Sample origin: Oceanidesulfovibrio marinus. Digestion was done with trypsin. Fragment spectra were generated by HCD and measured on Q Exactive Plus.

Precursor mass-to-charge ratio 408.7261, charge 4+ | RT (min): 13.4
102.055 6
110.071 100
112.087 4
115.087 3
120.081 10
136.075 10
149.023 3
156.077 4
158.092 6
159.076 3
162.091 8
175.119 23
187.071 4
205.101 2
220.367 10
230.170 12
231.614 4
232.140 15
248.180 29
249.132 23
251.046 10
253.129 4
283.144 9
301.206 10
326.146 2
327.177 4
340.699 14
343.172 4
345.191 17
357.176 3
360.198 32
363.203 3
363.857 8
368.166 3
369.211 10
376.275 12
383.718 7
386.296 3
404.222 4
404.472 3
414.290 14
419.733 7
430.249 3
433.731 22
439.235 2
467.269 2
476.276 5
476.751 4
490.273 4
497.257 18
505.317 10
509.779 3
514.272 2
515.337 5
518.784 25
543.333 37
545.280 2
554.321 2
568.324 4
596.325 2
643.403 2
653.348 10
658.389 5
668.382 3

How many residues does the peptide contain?
The peptide is 13 residues long.

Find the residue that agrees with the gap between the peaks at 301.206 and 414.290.
The gap amounts to 113.084; the matching residue is leucine or isoleucine (L/I) at residue mass 113.084.

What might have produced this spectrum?
[TMT6plex]-ALEHGEIGVHQGR (99%)

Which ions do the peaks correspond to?
175.119 = y1, 232.140 = y2, 360.198 = y3, 497.257 = y4, 249.132 = y4^2, 596.325 = y5, 653.348 = y6, 327.177 = y6^2, 383.718 = y7^2, 476.751 = y9^2, 545.280 = y10^2, 363.857 = y10^3, 301.206 = b1, 414.290 = b2, 543.333 = b3, 340.699 = b4^2, 369.211 = b5^2, 433.731 = b6^2, 490.273 = b7^2, 518.784 = b8^2, 568.324 = b9^2, 158.092 = y1-NH3, 343.172 = y3-NH3, 439.235 = y8-H2O^2, 509.779 = b8-H2O^2, 386.296 = a2, 515.337 = a3, 404.222 = precursor-H2O^4, 404.472 = precursor-NH3^4, 159.076 = internal GE-CO, 187.071 = internal GE, 357.176 = internal GEIG, 102.055 = imm(E), 110.071 = imm(H), 112.087 = imm(R-NH3), 230.170 = intact tag

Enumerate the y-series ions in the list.
y1, y2, y3, y4, y5, y6, y7, y9 and y10.

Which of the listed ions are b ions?
b1, b2, b3, b4, b5, b6, b7, b8 and b9.

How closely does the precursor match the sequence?
The theoretical value, m/z 408.7258, yields a relative error of +0.6 ppm.

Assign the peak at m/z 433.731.
The ion at m/z 433.731 is b6^2, corresponding to the first 6 residues (ALEHGE), charge 2+.